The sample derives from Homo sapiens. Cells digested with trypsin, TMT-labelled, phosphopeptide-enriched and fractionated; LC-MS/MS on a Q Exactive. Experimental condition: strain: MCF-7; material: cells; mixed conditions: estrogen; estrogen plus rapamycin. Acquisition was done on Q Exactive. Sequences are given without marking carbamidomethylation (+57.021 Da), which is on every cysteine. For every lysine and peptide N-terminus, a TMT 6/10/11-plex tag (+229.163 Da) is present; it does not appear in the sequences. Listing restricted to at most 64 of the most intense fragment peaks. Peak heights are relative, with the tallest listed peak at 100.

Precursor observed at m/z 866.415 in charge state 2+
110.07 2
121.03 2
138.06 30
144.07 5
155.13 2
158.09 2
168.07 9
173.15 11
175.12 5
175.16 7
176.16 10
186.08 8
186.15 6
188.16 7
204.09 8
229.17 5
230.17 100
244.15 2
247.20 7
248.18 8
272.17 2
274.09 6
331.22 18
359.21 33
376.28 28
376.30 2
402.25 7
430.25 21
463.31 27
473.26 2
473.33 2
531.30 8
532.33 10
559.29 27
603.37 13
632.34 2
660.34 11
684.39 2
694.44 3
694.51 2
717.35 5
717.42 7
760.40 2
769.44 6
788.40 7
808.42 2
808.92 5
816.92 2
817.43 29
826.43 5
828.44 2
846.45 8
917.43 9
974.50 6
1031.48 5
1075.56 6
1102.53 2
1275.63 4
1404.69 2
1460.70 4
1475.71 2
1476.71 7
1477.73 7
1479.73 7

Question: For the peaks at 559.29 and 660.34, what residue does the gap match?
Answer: Observed 101.05, residue mass 101.05, matched to threonine (T).

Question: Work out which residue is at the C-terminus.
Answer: The residue is lysine (K).

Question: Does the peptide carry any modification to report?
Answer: Yes, the following: phosphorylation on S10.

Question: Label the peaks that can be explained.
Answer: whole tag (230.17) | b1 (359.21) | precursor-H3PO4(2+) (817.43) | y1 (376.28) | b3 (559.29) | y2 (463.31) | b2 (430.25) | a1 (331.22) | y4-H3PO4 (603.37) | b4 (660.34) | y3-H3PO4 (532.33) | y6-H3PO4 (846.45) | a3 (531.30) | a2 (402.25) | b6 (788.40) | y8-H3PO4 (974.50) | y9-H3PO4 (1075.56) | b8 (1031.48) | y11-H3PO4 (1275.63) | b9 (1102.53) | a6 (760.40) | a4 (632.34)

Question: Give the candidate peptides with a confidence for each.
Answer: {"EAETGAENAS[Phospho]SK": 0.98}

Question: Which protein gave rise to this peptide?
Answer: Cyclin-G-associated kinase (GAK, O14976), residues 802 to 813.

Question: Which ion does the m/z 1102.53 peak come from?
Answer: That's b9 at m/z 1102.53, in other words the first 9 residues (EAETGAENA), charge 1+.